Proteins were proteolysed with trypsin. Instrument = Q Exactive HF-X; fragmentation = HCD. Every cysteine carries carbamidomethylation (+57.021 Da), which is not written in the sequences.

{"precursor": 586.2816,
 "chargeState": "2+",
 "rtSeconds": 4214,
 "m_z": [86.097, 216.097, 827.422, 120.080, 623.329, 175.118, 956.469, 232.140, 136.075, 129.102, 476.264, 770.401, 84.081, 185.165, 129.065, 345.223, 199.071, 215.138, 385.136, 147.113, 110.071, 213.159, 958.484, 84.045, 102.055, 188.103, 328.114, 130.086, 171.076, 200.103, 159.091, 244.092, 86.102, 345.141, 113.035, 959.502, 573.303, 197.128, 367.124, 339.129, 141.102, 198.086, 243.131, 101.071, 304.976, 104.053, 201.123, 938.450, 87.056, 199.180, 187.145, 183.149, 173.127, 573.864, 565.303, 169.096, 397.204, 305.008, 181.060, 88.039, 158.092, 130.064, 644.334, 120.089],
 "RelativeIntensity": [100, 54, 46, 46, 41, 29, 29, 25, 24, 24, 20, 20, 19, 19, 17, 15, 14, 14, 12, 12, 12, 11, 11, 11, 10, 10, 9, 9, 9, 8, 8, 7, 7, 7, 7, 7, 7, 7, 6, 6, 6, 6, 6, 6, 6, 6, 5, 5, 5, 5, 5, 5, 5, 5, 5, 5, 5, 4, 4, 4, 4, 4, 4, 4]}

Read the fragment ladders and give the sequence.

Precursor m/z 586.2816 at 2+ works out to 1170.549 Da neutral mass.

y ladder from the C-terminus, baseline water + proton = 19.018:
y1 175.118: +156.100 = R
y2 232.140: +57.022 = G
y3 345.223: +113.083 = L/I
y4 476.264: +131.041 = M
y5 623.329: +147.065 = F
y6 770.401: +147.072 = F
y7 827.422: +57.021 = G
y8 956.469: +129.047 = E
The last y ion falls 215.09 short of MH+, which corresponds to a gap consistent with N + T, or Q + S

b-ion series, N-terminus onward, starting at 1.007 (a proton):
b2 216.097: +215.090 = a gap consistent with N + T, or Q + S
b3 345.141: +129.044 = E

From these steps alone: {215.090}EGFFMLGR. L stands for leucine or isoleucine, which have the same mass.

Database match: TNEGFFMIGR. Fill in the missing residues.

- TN: calculated 215.091, observed 215.090
The whole peptide comes to 1170.549 Da, against 1170.549 measured.

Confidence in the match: very strong, 99%
Fragment matches: 86.10 imm L/I, 216.10 b(2), 827.42 y(7), 120.08 imm F, 623.33 y(5), 175.12 y(1), 956.47 y(8), 232.14 y(2), 476.26 y(4), 770.40 y(6), 345.22 y(3), 199.07 b(2)-NH3, 385.14 b(4)-NH3, 84.05 imm E-H2O, 102.06 imm E, 188.10 a(2), 328.11 b(3)-NH3, 244.09 internal NE, 345.14 b(3), 198.09 b(2)-H2O, 104.05 imm M, 938.45 y(8)-H2O, 87.06 imm N, 158.09 y(1)-NH3